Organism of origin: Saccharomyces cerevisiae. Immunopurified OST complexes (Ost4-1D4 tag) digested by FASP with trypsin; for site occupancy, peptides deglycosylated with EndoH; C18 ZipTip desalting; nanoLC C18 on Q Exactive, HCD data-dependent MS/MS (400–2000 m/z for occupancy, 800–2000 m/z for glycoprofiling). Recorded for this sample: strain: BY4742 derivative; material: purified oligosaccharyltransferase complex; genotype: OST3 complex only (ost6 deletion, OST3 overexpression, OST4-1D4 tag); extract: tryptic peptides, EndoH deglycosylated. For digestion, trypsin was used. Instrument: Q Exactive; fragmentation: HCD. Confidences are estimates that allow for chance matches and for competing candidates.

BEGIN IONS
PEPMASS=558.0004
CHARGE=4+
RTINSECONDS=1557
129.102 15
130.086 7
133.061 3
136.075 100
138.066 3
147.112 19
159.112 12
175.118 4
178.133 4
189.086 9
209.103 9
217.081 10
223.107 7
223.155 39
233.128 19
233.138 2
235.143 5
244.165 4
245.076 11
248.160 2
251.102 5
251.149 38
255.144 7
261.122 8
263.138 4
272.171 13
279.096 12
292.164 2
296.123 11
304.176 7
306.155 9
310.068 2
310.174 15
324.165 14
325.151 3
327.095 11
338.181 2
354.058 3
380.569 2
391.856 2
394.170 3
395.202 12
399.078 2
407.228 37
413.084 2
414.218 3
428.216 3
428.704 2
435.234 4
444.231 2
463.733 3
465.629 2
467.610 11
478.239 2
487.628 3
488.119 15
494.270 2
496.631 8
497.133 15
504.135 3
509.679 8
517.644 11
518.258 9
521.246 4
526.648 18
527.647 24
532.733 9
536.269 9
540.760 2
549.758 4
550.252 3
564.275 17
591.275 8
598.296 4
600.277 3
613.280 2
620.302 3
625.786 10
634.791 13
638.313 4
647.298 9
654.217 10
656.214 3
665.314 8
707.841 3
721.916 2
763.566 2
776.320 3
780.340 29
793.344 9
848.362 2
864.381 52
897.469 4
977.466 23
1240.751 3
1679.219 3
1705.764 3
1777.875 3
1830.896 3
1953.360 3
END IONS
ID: SVHAVHSHADGTSYDEEPYK (confidence 0.99)
Chemical formula: C96H137N27O35; Theoretical neutral mass: 2227.9770 Da; Precursor mass error: -2.0 ppm; Cleavages seen: 14 of 19; Protein: Dolichyl-diphosphooligosaccharide--protein glycosyltransferase subunit WBP1 (WBP1, P33767); Residues: 266-285
Ion assignments: 129.10 y1-H2O; 130.09 y1-NH3; 136.08 Imm-Y; 147.11 y1; 159.11 a2; 292.16 y2-H2O; 306.16 b3-H2O; 310.17 y2; 324.17 b3; 395.20 b4; 407.23 y3; 428.22 b8++; 463.73 b9++; 494.27 b5; 518.26 y4-H2O; 521.25 b10++; 536.27 y4; 549.76 b11++; 591.28 b12-H2O++; 600.28 b12++; 634.79 b13-H2O++; 647.30 y5-H2O; 665.31 y5; 780.34 y6